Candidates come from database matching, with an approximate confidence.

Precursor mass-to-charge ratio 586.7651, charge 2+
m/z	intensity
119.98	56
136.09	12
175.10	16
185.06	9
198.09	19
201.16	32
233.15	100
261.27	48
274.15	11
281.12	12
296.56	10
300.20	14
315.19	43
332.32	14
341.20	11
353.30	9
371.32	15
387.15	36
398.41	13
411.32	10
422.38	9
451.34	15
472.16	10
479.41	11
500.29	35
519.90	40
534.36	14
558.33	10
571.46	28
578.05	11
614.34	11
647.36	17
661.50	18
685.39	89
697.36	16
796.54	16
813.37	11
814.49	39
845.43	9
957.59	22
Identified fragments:
* 261.27 = b2
* 332.32 = b3
* 647.36 = b6
* 201.16 = y2-H3PO4
* 281.12 = y2-H2O
* 315.19 = y3-H3PO4
* 614.34 = y6-H3PO4
* 814.49 = y8-H3PO4
* 558.33 = b5-H2O
* 957.59 = b9-H3PO4
* 233.15 = a2
* 578.05 = precursor-H2O²⁺
Hits:
#1 FLAEDALNT(+79.97)V (prob. 0.99)
Mods: phosphorylation on T9
Share of listed intensity explained: 39%
Backbone bonds with an ion: 3 of 9
Residues whose order the peaks leave open: F1-L2, E4-A6, L7-V10

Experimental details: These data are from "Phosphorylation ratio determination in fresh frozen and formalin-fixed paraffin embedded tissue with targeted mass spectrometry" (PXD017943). Sampled organism(s): Homo sapiens. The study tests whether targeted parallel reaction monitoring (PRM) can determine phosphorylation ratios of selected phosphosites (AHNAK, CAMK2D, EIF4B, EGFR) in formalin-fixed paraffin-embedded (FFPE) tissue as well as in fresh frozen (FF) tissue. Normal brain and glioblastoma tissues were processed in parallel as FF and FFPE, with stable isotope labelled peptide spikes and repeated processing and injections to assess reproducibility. Instrument | Orbitrap Fusion Lumos. Fragment masses are of low resolution, good to about 0.5 m/z.